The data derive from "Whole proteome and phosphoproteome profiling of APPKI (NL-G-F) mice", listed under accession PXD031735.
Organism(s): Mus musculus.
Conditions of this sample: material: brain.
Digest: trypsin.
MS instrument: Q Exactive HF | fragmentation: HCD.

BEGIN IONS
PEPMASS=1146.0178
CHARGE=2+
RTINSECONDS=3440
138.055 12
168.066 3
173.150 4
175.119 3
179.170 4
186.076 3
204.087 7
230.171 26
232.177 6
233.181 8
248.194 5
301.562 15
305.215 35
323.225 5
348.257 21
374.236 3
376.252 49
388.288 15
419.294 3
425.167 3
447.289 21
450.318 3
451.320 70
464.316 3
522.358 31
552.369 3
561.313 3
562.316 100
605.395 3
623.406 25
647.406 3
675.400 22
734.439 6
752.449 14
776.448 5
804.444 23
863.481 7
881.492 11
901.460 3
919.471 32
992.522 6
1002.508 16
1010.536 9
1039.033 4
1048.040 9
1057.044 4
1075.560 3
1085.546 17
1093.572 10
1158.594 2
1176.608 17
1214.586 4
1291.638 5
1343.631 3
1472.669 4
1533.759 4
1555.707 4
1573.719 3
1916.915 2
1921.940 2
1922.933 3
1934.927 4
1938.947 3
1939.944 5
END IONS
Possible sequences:
* (tmtpro)-AADLEDT(ph)T(ph)EEETAK(tmtpro) 99%
Modifications: a TMTpro tag on the N-terminus, phosphorylation on T7, phosphorylation on T8 and a TMTpro tag on K14
Mass error: +2.6 ppm
Share of listed intensity explained: 69%
Bonds covered: 12 of 13
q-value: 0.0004
Order not shown by the fragments: none
Peak assignments:
y(1)	451.320
y(2)	522.358
y(3)	623.406
y(4)	752.449
y(5)	881.492
y(6)	1010.536
b(1)	376.252
b(2)	447.289
b(3)	562.316
b(4)	675.400
b(5)	804.444
b(6)	919.471
y(3)-H2O	605.395
y(4)-H2O	734.439
y(5)-H2O	863.481
y(6)-H2O	992.522
y(7)-H3PO4	1093.572
b(6)-H2O	901.460
b(7)-H3PO4	1002.508
a(1)	348.257
a(2)	419.294
a(4)	647.406
a(5)	776.448
cleaved tag	305.215